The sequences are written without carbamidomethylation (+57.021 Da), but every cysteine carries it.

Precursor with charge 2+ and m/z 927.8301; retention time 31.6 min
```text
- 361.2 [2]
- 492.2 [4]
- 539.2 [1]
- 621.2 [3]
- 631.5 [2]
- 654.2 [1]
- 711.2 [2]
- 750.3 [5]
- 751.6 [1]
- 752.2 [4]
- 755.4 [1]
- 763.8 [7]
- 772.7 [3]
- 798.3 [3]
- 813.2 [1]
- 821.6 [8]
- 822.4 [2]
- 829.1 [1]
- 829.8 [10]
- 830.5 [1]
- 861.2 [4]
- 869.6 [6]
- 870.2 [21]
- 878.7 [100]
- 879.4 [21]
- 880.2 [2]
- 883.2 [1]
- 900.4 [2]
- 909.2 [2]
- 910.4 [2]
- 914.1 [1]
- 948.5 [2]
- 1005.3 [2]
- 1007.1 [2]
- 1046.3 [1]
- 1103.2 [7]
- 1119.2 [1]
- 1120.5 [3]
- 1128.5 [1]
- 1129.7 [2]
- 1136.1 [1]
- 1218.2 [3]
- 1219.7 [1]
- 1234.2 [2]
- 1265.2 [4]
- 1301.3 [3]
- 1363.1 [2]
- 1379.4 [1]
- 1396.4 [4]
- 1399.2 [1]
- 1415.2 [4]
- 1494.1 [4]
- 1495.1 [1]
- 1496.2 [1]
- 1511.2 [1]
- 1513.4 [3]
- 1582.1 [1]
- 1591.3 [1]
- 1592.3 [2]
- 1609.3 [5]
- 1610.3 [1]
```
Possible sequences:
* VIENT[Phospho]DGS[Phospho]EEEMDAR | high, 99%
Theoretical neutral mass: 1853.6428 Da
Precursor mass error: +1.6 ppm
Intensity explained: 68%
Cleavages seen: 9 of 14
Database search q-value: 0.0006
Source protein: Myosin-11 (Myh11, O08638)
Species: Mus musculus
Measured neutral mass: 1853.646 Da
Stretches of unproven order: V1-I2, N4-T5, G7-S8, M12-D13, A14-R15
Ion assignments: prec-H3PO4²⁺ = 878.7, y7 = 879.4, y13²⁺ = 821.6, y9 = 1103.2, b13 = 1609.3, y6 = 750.3, y4 = 492.2, y7-H2O = 861.2, y12-H3PO4 = 1415.2, b6 = 752.2, b12-H3PO4 = 1396.4, b11-H3PO4 = 1265.2, y12 = 1513.4, y5 = 621.2, y13-H3PO4²⁺ = 772.7, y11-H3PO4 = 1301.3, y10-H3PO4 = 1120.5, y10 = 1218.2, b9-H3PO4 = 1007.1, y9-H3PO4 = 1005.3, y8-H3PO4 = 948.5, y7 M+1 = 880.2, b5-H3PO4 = 539.2, b6-H3PO4 = 654.2, b13 M+1 = 1610.3

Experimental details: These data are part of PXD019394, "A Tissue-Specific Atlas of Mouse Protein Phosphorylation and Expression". Organism(s): Mus musculus. Sample details: run type: fraction series; material: testis; extract: phosphopeptides, SCX-IMAC enrichment; fraction: 3. The enzyme used for digestion was trypsin. Note that the data were acquired on LTQ Orbitrap with CID fragmentation. Fragments were measured at unit resolution, so match them within 0.5 m/z.